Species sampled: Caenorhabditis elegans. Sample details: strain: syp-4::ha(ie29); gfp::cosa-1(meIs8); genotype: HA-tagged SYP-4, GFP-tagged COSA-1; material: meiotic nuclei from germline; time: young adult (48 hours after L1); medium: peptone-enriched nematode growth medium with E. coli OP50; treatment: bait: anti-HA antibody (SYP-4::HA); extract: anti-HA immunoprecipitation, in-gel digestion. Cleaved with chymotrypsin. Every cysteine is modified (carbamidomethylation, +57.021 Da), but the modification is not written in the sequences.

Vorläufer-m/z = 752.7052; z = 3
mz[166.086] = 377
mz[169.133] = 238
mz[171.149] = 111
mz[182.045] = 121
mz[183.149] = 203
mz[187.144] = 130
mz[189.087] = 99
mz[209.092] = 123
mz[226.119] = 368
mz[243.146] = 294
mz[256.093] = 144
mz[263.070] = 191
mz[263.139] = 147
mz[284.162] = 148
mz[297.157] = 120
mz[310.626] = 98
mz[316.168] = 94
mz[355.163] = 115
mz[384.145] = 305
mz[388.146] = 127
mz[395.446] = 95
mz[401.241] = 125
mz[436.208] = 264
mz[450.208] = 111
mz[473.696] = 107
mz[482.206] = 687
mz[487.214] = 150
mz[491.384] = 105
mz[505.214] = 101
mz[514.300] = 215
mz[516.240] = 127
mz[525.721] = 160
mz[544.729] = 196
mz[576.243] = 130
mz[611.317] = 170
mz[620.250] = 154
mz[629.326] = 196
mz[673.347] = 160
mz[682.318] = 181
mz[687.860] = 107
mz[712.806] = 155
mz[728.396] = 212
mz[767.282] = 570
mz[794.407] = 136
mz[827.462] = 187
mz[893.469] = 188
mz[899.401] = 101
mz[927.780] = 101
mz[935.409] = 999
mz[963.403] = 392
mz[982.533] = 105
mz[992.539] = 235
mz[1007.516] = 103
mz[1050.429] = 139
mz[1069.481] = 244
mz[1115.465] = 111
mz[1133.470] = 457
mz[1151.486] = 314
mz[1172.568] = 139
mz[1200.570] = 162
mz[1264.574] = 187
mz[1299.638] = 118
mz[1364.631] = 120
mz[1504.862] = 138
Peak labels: 166.09 [y1], 263.07 [b2], 284.16 [int. PVS], 310.63 [b5^2], 384.15 [b6^2], 388.15 [int. DSAN], 401.24 [int. VSTI], 473.70 [b8-NH3^2], 482.21 [b8^2], 525.72 [b9^2], 576.24 [b10^2], 620.25 [b5], 682.32 [b12^2], 767.28 [b6], 794.41 [y7], 893.47 [y8], 899.40 [b8-CH4SO], 935.41 [a8], 963.40 [b8], 992.54 [y9], 1050.43 [b9], 1133.47 [b10-H2O], 1151.49 [b10], 1200.57 [b11-CH4SO], 1264.57 [b11], 1299.64 [b12-CH4SO]
Best match: DM(ox)NSRM(ox)PVSTIVVDSANKIF [secure, 99%]
Modified residues: oxidation on M2 and oxidation on M6
Chemical formula: C95H158N26O33S2
Error: +0.5 ppm
Cleavages seen: 10 of 19
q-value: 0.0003
From protein: Splicing factor U2AF 65 kDa subunit (uaf-1, P90978)
Location: 275-294
Neutral mass: 2255.094 Da
Order not shown by the fragments: D1-M2, N3-R5, P7-V8, D14-I19